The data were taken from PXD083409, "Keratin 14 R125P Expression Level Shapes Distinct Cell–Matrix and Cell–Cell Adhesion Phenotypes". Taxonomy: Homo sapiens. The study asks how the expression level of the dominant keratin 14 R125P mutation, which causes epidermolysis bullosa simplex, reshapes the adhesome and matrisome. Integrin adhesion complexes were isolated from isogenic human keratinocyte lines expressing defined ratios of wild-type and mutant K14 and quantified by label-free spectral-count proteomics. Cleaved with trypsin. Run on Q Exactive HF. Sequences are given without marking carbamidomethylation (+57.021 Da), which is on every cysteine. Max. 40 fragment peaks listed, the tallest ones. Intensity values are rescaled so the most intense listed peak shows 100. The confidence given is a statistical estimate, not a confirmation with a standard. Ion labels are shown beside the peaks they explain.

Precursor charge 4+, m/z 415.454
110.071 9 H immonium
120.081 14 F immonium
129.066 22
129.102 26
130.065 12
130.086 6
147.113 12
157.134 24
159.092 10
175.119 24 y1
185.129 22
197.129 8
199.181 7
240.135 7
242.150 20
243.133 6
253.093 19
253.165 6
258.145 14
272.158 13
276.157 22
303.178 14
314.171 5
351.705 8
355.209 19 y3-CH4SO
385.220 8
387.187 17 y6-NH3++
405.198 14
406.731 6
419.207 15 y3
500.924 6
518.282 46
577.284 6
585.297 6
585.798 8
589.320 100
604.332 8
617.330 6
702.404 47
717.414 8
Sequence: IDHFQLDNEKPM(ox)R
Certainty: low, 60%
Other contenders: none of these (low, 40%)
Measured neutral mass: 1657.787 Da